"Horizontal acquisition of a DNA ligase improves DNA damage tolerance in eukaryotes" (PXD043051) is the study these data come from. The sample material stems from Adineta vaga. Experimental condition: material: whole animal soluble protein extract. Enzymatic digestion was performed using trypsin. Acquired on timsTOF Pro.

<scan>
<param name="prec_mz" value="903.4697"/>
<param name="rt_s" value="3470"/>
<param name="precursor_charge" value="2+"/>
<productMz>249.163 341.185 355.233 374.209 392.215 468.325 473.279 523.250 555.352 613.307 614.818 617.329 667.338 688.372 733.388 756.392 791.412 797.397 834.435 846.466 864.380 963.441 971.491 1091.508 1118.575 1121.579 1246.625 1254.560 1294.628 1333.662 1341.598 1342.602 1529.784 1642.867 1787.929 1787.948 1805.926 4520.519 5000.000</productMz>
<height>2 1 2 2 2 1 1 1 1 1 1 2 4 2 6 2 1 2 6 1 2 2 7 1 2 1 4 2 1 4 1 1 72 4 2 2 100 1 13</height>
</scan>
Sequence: YLPVSGAFHTPLMSSAK [almost certain, 99%]
Mods: none | Formula: C83H128N20O23S | Calculated monoisotopic mass: 1804.9182 Da | Error: +3.7 ppm | Bond coverage: 12 of 16 | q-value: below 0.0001
Peaks accounted for:
392.215  y4
523.250  y5 +M
733.388  y7 +PL
834.435  y8 +T
971.491  y9 +H
1118.575  y10 +F
1246.625  y12 +GA
1333.662  y13 +S
667.338  y13^2+
1529.784  y15 +PV
1642.867  y16 +L
374.209  b3 +YLP
473.279  b4 +V
617.329  b6 +SG
688.372  b7 +A
614.818  y12-H2O^2+
756.392  y15-H2O^2+
249.163  a2
1805.926  parent
341.185  internal-PVSG